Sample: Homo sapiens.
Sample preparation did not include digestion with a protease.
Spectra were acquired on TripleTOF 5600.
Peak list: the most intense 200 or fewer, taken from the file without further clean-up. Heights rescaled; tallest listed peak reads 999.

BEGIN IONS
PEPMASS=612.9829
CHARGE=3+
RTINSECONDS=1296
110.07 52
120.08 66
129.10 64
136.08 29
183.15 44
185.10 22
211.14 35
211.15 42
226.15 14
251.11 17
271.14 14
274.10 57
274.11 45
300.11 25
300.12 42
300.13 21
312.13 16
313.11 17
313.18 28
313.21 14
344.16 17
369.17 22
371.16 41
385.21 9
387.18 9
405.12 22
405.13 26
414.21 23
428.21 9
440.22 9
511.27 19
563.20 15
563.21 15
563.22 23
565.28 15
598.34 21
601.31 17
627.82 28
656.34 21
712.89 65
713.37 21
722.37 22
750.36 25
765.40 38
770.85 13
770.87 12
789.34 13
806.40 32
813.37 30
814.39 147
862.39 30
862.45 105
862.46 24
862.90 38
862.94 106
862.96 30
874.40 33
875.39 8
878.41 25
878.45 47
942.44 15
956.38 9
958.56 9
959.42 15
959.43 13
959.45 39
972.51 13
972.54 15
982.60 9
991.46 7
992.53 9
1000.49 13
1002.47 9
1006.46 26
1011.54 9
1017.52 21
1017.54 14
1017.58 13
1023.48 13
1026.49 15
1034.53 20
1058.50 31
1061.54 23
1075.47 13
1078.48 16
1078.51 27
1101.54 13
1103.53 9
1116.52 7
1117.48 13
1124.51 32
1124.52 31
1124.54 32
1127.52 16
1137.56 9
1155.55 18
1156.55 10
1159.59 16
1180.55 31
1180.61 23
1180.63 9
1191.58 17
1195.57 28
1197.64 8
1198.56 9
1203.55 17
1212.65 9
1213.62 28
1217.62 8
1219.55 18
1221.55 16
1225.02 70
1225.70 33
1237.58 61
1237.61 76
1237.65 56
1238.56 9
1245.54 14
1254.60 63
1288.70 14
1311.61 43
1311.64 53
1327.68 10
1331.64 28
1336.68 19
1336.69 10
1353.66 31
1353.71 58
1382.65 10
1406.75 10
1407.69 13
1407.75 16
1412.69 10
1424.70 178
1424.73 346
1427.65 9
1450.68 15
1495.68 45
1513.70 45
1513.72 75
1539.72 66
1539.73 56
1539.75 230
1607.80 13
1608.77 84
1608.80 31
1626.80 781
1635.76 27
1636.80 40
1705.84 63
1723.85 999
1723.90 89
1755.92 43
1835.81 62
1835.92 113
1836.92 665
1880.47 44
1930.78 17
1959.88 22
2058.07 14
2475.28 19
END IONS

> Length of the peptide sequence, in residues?
It has 16 residues.

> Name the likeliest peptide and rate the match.
LPSDAVGYRQEREGFL (0.99)

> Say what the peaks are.
120.08: F immonium
183.15: a2
185.10: PS internal
211.15: b2
274.11: SDA internal
300.12: PSD internal
371.16: PSDA internal
414.21: RQE internal
627.82: y10++
712.89: y12++
750.36: y6
770.87: b14-H2O++
862.45: y15++
862.94: y15++ isotope
878.45: y7
942.44: b9-NH3
1017.52: y8-NH3
1034.53: y8
1180.55: y9-NH3
1197.64: y9
1198.56: b11-H2O
1237.61: y10-NH3
1254.60: y10
1336.68: y11-NH3
1353.71: y11
1406.75: y12-H2O
1407.69: y12-NH3
1407.75: y12-H2O isotope
1424.73: y12
1539.75: y13
1608.77: y14-H2O
1626.80: y14
1705.84: b15
1723.85: y15
1836.92: prec

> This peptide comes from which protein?
Sodium-coupled neutral amino acid transporter 5 (SLC38A5, Q8WUX1), residues 12 to 27.

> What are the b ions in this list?
b2 and b15.

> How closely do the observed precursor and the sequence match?
The calculated value is m/z 612.9795, and the resulting error is +5.6 ppm.